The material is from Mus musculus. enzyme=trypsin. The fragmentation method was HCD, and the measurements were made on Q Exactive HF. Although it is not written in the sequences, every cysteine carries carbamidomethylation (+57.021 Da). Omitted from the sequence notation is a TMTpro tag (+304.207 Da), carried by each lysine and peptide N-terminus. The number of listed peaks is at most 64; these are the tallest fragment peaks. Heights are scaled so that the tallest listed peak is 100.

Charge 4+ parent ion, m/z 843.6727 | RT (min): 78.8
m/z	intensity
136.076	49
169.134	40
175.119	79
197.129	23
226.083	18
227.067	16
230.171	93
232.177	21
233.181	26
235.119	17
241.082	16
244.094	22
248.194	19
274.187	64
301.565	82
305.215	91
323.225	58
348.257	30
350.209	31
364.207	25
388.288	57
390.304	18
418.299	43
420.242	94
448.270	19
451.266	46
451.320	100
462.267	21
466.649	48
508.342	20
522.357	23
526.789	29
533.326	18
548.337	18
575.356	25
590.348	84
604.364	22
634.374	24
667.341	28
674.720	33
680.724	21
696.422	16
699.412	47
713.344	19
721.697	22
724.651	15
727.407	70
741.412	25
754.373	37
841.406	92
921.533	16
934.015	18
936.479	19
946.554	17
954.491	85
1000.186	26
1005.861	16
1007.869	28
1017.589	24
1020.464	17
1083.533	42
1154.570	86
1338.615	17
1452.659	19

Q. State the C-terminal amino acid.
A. Arginine, i.e. R.

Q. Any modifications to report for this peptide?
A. Yes, specifically phosphorylation on S5 and phosphorylation on S9.

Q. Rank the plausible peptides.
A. LKKDS(+79.97)QENS(+79.97)DAELSSSEYIR [confident, 99%]

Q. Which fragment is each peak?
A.
  175.119 y_1+
  451.266 y_3+
  667.341 y_5+
  754.373 y_6+
  841.406 y_7+
  954.491 y_8+
  1083.533 y_9+
  1154.570 y_10+
  418.299 b_1+
  466.649 b_4+++
  936.479 y_8-H2O+
  1338.615 y_12-H3PO4+
  1452.659 y_13-H3PO4+
  390.304 a_1+
  136.076 imm. Y
  305.215 cleaved tag